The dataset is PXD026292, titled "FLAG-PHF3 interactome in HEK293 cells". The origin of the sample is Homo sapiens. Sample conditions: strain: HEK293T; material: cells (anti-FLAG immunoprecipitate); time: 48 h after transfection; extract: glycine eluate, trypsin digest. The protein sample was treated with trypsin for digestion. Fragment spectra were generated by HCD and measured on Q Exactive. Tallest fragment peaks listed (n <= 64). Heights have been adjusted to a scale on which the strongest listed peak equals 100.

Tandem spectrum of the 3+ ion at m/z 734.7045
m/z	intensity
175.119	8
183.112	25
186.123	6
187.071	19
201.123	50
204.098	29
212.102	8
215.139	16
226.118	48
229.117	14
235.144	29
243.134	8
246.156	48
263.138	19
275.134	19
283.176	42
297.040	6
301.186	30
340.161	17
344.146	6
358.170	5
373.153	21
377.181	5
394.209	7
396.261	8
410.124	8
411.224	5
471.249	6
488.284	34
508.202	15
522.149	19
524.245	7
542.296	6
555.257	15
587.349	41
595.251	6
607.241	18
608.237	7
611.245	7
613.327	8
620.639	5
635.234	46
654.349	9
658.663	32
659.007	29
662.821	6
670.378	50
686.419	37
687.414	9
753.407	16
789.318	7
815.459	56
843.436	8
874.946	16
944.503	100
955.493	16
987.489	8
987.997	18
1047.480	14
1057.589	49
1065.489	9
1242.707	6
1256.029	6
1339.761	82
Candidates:
* EVPQM(ox)C(mmts)IPGKIEEVVLEAR (99%)
Explained intensity: 69% | Cleavages seen: 12 of 18 | Source protein: Glycogen debranching enzyme (AGL, P35573) | Position in protein: 762-780 | Observed mass: 2201.092 Da
Peak identities: 175.119 y_1, 186.123 int. GK, 201.123 a_2, 215.139 int. IE-28, 226.118 int. PQ, 229.117 b_2, 243.134 int. IE, 246.156 y_2, 283.176 int. PGK, 297.040 int. M(ox)C(mmts), 358.170 y_3-17, 373.153 int. PQM(ox), 396.261 int. IPGK, 410.124 int. M(ox)C(mmts)I, 471.249 y_4-17, 488.284 y_4, 522.149 int. PQM(ox)C(mmts), 587.349 y_5, 635.234 int. PQM(ox)C(mmts)I, 654.349 int. PGKIEE, 658.663 y_17(3+), 670.378 y_12(2+), 686.419 y_6, 815.459 y_7, 874.946 y_15(2+), 944.503 y_8, 955.493 y_17-64(2+), 987.489 y_17(2+), 987.997 y_17(2+) 13C, 1057.589 y_9, 1242.707 y_11, 1339.761 y_12